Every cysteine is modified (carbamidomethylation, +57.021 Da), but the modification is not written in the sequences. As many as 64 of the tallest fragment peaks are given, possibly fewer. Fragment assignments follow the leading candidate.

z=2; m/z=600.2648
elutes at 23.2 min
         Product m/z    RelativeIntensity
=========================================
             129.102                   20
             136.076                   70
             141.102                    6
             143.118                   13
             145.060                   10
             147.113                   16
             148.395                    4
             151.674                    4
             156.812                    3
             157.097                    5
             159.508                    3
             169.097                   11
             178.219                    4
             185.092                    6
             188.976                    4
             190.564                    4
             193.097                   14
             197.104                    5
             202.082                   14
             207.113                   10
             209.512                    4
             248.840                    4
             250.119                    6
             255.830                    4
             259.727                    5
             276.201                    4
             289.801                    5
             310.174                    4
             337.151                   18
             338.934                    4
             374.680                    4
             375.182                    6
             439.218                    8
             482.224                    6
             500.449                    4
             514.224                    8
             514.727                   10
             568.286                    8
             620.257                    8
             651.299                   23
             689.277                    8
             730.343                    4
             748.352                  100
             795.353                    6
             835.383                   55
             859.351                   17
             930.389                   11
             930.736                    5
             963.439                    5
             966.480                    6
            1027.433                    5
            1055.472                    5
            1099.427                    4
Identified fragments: y1-H2O = 129.102 | imm Y = 136.076 | b2 = 145.060 | y1 = 147.113 | int. SP-CO = 157.097 | int. SP = 185.092 | b3 = 202.082 | y6^2 = 374.680 | y3 = 439.218 | y5 = 651.299 | y6-H2O = 730.343 | y6 = 748.352 | y7 = 835.383 | y9 = 1055.472
First choice: SGGYSPPDYEK (99%)
Mods: none
Intensity explained: 57%
Source protein: Hypothetical lipoprotein (Fjoh_1874, A5FIR7)
Cleavage: one end was not made by the enzyme
Residues the ladder does not order: S1-G2, P7-D8, Y9-E10

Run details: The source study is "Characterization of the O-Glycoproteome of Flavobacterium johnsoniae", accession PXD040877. The sample was sourced from Flavobacterium johnsoniae UW101. The sample: strain: UW101; extract: SDS-PAGE gel bands, trypsin digest. Digestion of the proteins employed trypsin. Acquired on Orbitrap Fusion Lumos.